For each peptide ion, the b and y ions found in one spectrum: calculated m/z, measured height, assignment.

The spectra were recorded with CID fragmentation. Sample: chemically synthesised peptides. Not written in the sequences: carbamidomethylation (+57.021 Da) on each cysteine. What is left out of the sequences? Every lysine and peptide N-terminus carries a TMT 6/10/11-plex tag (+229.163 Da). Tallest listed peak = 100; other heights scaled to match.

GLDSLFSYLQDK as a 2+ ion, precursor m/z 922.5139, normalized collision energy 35
287.192; 7 b1+,
376.276; 70 y1+,
400.276; 10 b2+,
491.303; 13 y2+,
491.774; 2 y6++,
515.303; 100 b3+,
602.335; 26 b4+,
619.361; 22 y3+,
715.419; 26 b5+,
732.445; 24 y4+,
862.487; 32 b6+,
895.509; 19 y5+,
949.519; 15 b7+,
982.541; 33 y6+,
1112.583; 13 b8+,
1129.609; 37 y7+,
1225.667; 18 b9+,
1242.693; 9 y8+,
1329.725; 85 y9+,
1353.725; 11 b10+,
1444.752; 9 y10+,
1468.752; 61 b11+,
1557.836; 2 y11+

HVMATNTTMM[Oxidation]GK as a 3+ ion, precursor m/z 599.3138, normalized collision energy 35
290.670; 15 y3++,
299.173; 2 b3++,
334.691; 3 b4++,
356.190; 33 y4++,
367.229; 2 b1+,
376.276; 17 y1+,
385.215; 3 b5++,
406.714; 12 y5++,
433.297; 100 y2+,
442.237; 14 b6++,
457.238; 9 y6++,
466.298; 8 b2+,
492.760; 32 b7++,
514.259; 6 y7++,
543.284; 27 b8++,
564.783; 5 y8++,
580.333; 100 y3+,
608.804; 11 b9++,
665.822; 3 y10++,
668.375; 9 b4+,
682.322; 92 b10++,
710.833; 9 b11++,
711.373; 59 y4+,
769.423; 9 b5+,
812.421; 18 y5+,
883.466; 12 b6+,
913.468; 3 y6+,
984.513; 8 b7+,
1085.561; 11 b8+,
1216.602; 3 b9+

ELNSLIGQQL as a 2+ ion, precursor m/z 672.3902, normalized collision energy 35
260.160; 14 y2+,
359.213; 3 b1+,
388.219; 1 y3+,
445.241; 29 y4+,
472.297; 3 b2+,
558.325; 28 y5+,
586.340; 7 b3+,
758.441; 4 y7+,
786.456; 38 b5+,
872.484; 2 y8+,
899.540; 100 b6+,
956.561; 8 b7+,
985.568; 1 y9+,
1084.620; 30 b8+

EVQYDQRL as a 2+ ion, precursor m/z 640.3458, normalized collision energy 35
359.213; 4 b1+,
416.262; 64 y3+,
458.281; 3 b2+,
574.799; 7 b7++,
586.340; 6 b3+,
749.403; 4 b4+,
822.410; 2 y6+,
864.430; 100 b5+,
921.479; 4 y7+,
992.489; 2 b6+

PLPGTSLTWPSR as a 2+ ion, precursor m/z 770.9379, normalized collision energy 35
327.223; 2 b1+,
359.204; 6 y3+,
440.307; 39 b2+,
545.283; 5 y4+,
594.381; 3 b4+,
646.331; 3 y5+,
695.429; 4 b5+,
759.415; 2 y6+,
782.461; 4 b6+,
846.447; 5 y7+,
895.545; 7 b7+,
947.495; 3 y8+,
996.593; 15 b8+,
1004.516; 5 y9+,
1101.569; 100 y10+,
1182.672; 10 b9+,
1214.653; 7 y11+,
1366.757; 5 b11+

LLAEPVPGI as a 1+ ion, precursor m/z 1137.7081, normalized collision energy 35
343.254; 3 b1+,
456.338; 9 b2+,
482.297; 1 y5+,
527.375; 12 b3+,
656.418; 58 b4+,
753.471; 16 b5+,
852.539; 100 b6+,
949.592; 1 b7+,
1006.613; 7 b8+

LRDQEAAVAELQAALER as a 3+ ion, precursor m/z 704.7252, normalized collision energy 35
250.181; 2 b2++,
304.162; 3 y2+,
307.695; 12 b3++,
343.254; 1 b1+,
417.246; 6 y3+,
436.245; 12 b5++,
471.764; 10 b6++,
488.283; 17 y4+,
499.355; 3 b2+,
500.775; 1 y9++,
507.283; 46 b7++,
556.817; 40 b8++,
559.320; 29 y5+,
592.335; 51 b9++,
614.382; 7 b3+,
656.857; 100 b10++,
685.867; 7 y13++,
687.378; 33 y6+,
713.399; 17 b11++,
777.428; 38 b12++,
800.462; 25 y7+,
812.946; 25 b13++,
848.465; 20 b14++,
871.484; 3 b5+,
885.461; 2 y16++,
905.007; 9 b15++,
929.505; 21 y8+,
942.521; 6 b6+,
969.528; 19 b16++,
1000.542; 27 y9+,
1013.558; 9 b7+,
1099.611; 6 y10+,
1112.626; 7 b8+,
1170.648; 4 y11+,
1183.663; 4 b9+,
1241.685; 4 y12+,
1312.706; 4 b10+,
1425.790; 1 b11+,
1498.786; 4 y14+

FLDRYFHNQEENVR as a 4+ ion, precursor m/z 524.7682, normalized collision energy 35
175.119; 5 y1+,
274.187; 2 y2+,
377.239; 3 b1+,
381.229; 5 b4++,
387.691; 1 y6++,
388.230; 10 y3+,
391.520; 1 y9+++,
403.552; 10 b7+++,
441.566; 44 b8+++,
444.712; 8 y7++,
445.874; 2 y10+++,
462.761; 2 b5++,
484.252; 41 b9+++,
490.323; 5 b2+,
497.908; 27 y11+++,
513.242; 35 y8++,
517.273; 28 y4+,
536.295; 16 b6++,
570.281; 8 b11+++,
573.945; 3 y13+++,
586.776; 2 y9++,
605.350; 100 b3+,
608.295; 5 b12+++,
641.318; 4 b13+++,
646.315; 33 y5+,
661.846; 26 b8++,
668.307; 2 y10++,
725.875; 2 b9++,
774.374; 8 y6+,
790.396; 2 b10++,
854.918; 1 b11++,
888.417; 2 y7+,
911.939; 3 b12++

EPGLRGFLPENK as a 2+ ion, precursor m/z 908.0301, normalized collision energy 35
359.213; 10 b1+,
376.276; 8 y1+,
456.266; 1 b2+,
490.319; 15 y2+,
595.348; 1 y8++,
598.853; 2 b9++,
619.361; 2 y3+,
626.371; 1 b4+,
651.890; 3 y9++,
663.374; 10 b10++,
680.401; 2 y10++,
716.414; 31 y4+,
720.396; 17 b11++,
728.927; 100 y11++,
782.472; 7 b5+,
829.498; 26 y5+,
839.494; 2 b6+,
976.567; 2 y6+,
986.562; 3 b7+,
1033.588; 11 y7+,
1099.646; 18 b8+,
1189.689; 1 y8+,
1302.773; 2 y9+,
1325.741; 15 b10+,
1439.784; 11 b11+,
1456.847; 18 y11+

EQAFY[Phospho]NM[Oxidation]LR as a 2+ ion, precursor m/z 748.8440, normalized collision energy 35
288.203; 18 y2+,
359.213; 82 b1+,
435.238; 6 y3+,
470.193; 5 y6++,
487.271; 100 b2+,
505.712; 8 y7++,
549.281; 12 y4+,
558.308; 55 b3+,
569.741; 1 y8++,
705.377; 63 b4+,
792.311; 20 y5+,
939.379; 46 y6+,
948.407; 36 b5+,
1010.417; 60 y7+,
1062.449; 34 b6+,
1138.475; 7 y8+,
1209.485; 24 b7+,
1322.569; 35 b8+

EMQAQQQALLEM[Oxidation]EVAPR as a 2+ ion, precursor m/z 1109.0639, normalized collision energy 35
343.209; 14 y3+,
359.213; 22 b1+,
442.277; 28 y4+,
490.253; 38 b2+,
571.320; 16 y5+,
572.805; 22 y10++,
618.312; 66 b3+,
636.834; 2 y11++,
689.349; 48 b4+,
700.864; 5 y12++,
718.355; 30 y6+,
800.412; 3 y14++,
817.408; 70 b5+,
847.398; 33 y7+,
945.466; 67 b6+,
960.482; 39 y8+,
1073.566; 91 y9+,
1144.562; 100 b8+,
1257.646; 88 b9+,
1272.662; 27 y11+,
1370.730; 73 b10+,
1400.720; 28 y12+,
1499.773; 70 b11+,
1528.779; 19 y13+,
1599.816; 25 y14+,
1646.808; 9 b12+,
1727.875; 12 y15+,
1775.851; 8 b13+,
1858.915; 14 y16+,
1874.919; 16 b14+,
1945.956; 17 b15+